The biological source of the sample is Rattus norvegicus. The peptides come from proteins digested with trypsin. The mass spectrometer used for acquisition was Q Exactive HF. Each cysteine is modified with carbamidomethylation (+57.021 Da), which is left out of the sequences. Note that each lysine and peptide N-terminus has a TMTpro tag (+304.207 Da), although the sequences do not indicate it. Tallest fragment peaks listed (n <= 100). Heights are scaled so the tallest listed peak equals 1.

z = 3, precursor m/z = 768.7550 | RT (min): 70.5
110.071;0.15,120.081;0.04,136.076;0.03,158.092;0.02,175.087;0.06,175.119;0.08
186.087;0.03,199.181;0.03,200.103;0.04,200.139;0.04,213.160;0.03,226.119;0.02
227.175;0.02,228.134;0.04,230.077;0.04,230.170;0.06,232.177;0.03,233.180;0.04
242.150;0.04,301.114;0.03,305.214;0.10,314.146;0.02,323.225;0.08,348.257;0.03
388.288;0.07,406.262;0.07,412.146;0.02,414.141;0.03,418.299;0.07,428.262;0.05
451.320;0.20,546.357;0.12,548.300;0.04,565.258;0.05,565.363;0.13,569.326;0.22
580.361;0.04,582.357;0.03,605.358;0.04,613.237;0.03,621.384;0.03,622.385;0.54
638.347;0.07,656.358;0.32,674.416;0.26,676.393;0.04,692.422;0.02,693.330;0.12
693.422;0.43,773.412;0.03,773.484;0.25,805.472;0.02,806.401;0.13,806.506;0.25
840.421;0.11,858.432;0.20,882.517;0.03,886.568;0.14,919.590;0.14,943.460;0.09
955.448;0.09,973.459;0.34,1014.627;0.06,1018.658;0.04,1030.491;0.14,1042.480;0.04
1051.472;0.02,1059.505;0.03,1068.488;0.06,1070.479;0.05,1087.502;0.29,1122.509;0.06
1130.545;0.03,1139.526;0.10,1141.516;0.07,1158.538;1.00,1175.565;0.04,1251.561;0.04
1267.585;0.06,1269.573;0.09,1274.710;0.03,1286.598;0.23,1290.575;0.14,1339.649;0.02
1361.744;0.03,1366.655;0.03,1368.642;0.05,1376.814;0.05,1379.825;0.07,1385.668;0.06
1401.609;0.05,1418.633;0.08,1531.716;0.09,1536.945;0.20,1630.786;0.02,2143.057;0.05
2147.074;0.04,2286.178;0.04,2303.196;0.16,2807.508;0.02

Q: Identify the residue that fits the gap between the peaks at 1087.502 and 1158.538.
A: Measured gap 71.036 versus residue mass 71.037: a match to alanine (A).

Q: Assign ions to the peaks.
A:
mz,ion
136.076,imm(Y)
158.092,NA-CO internal
186.087,NA internal
199.181,IL-CO internal
200.103,AQ internal
200.139,QV-CO internal
213.160,VI internal
227.175,IL internal
228.134,QV internal
230.077,DN internal
242.150,LAG internal
301.114,DNA internal
305.214,whole tag
314.146,NAQ internal
406.262,b1
451.320,y1
565.363,y2
569.326,b2
605.358,y3-NH3
622.385,y3
638.347,b3-H2O
656.358,b3
676.393,y4-NH3
693.422,y4
806.506,y5
840.421,b4-H2O
858.432,b4
919.590,y6
955.448,b5-H2O
973.459,b5
1018.658,y7
1059.505,a6
1070.479,b6-NH3
1087.502,b6
1130.545,a7
1141.516,b7-NH3
1158.538,b7
1269.573,b8-NH3
1286.598,b8
1368.642,b9-NH3
1385.668,b9

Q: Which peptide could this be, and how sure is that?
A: TYSW[+15.9949]DNAQVILAGNK, 0.90